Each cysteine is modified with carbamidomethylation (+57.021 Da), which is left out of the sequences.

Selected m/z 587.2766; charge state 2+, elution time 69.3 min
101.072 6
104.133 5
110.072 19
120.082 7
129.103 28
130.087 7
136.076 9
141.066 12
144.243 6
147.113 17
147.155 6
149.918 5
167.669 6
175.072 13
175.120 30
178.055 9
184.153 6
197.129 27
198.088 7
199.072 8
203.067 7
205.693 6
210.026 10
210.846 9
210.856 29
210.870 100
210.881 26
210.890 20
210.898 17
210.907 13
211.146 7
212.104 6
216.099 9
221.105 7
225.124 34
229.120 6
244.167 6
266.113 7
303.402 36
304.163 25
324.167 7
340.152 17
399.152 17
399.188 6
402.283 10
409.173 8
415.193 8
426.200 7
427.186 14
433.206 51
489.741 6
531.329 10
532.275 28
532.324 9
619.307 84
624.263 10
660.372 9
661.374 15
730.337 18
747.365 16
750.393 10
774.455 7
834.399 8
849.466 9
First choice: (pyro)-QLDSQSVEER (confidence 99%)
Modifications: cyclisation to pyroglutamate on the N-terminus
Elemental formula: C47H76N14O21
Calculated mass: 1172.5309 Da
Explained intensity: 39%
Protein match: LD24471p (LD24471, O77477)
Residues: 332-341
Fragment annotation: 101.07: immonium Q, 175.12: y1+, 197.13: a2+, 225.12: b2+, 304.16: y2+, 340.15: b3+, 399.19: a4+, 409.17: b4-H2O+, 415.19: y3-H2O+, 427.19: b4+, 433.21: y3+, 532.28: y4+, 619.31: y5+, 624.26: b6-H2O+, 730.34: y6-NH3+, 747.37: y6+, 834.40: y7+

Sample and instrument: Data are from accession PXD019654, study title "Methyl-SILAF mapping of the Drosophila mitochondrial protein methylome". organism=Drosophila melanogaster. The sample was digested using trypsin. Fragmentation was done with HCD.